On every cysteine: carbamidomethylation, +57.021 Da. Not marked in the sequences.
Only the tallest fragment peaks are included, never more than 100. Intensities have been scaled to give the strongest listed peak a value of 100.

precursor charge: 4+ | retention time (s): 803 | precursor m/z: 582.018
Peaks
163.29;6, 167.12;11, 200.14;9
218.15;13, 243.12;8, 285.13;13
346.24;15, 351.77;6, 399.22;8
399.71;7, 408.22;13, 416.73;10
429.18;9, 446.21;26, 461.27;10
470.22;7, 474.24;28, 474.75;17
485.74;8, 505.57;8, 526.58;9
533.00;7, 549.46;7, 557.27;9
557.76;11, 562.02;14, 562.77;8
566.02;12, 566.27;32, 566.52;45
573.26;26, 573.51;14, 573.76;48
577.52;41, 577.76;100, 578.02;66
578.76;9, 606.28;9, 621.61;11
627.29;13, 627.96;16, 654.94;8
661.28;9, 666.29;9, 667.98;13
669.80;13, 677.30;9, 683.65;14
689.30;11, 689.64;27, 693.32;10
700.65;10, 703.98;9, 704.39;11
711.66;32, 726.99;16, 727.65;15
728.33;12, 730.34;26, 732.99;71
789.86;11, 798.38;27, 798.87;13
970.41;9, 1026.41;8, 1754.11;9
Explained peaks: 218.15 y(2), 346.24 y(3), 461.27 y(4), 704.39 y(6), 416.73 y(7)++, 474.24 y(8)++, 669.80 y(11)++, 798.38 y(13)++, 627.29 y(15)+++, 689.30 y(17)+++, 732.99 y(18)+++, 446.21 b(4), 730.34 b(6), 726.99 b(18)+++, 200.14 y(2)-H2O, 408.22 y(7)-NH3++, 661.28 y(11)-NH3++, 789.86 y(13)-NH3++, 243.12 b(2)-NH3, 429.18 b(4)-NH3, 566.02 p-CH4SO++++, 577.52 p-H2O++++, 577.76 p-NH3++++, 285.13 internal FH, 566.27 p-CH4SO++++ isotope, 566.52 p-CH4SO++++ 2nd isotope, 578.02 p-NH3++++ isotope, 689.64 y(17)+++ isotope
Likeliest peptide: KMADFHKEEM(+15.99)DDQDKDKAK, probability 0.99
Elemental formula: C96H153N27O36S2
Monoisotopic mass: 2324.0413 Da
Share of listed intensity explained: 60%
Source protein: Thyroid hormone receptor-associated protein 3 (THRAP3, Q9Y2W1)
Protein positions: 421-439

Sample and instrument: Species of origin: Homo sapiens. Conditions of this sample: treatment: SP1 motif DNA; method: label-free; reduction/alkylation: TCEP and MMTS. Peptides were generated by digestion with trypsin. The spectra were recorded with HCD fragmentation.